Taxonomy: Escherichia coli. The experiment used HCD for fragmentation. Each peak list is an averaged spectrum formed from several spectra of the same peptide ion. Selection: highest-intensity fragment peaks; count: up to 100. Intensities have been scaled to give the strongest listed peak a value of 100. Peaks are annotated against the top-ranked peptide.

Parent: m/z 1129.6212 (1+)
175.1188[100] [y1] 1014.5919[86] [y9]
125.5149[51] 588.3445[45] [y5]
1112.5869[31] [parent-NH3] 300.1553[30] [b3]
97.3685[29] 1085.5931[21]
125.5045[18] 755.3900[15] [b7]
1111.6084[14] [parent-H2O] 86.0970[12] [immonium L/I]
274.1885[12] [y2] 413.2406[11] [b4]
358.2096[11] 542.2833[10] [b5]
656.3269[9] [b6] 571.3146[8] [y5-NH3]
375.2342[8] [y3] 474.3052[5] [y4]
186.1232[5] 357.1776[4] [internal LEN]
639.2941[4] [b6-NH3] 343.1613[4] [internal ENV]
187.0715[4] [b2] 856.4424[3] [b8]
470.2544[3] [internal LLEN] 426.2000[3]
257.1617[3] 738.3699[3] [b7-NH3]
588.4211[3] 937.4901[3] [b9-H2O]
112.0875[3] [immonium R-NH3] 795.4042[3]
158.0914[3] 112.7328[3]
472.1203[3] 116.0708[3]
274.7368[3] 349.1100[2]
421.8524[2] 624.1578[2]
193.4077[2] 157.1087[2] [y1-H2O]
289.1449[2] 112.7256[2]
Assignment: DALLENVTVR
Est. probability: 0.99
PTMs: none; Elemental formula: C48H84N14O17; Bonds covered: 9 of 9; Protein: Phosphoenolpyruvate carboxykinase (ATP) (pckA, P22259); Position in protein: 307-316; Species: Escherichia coli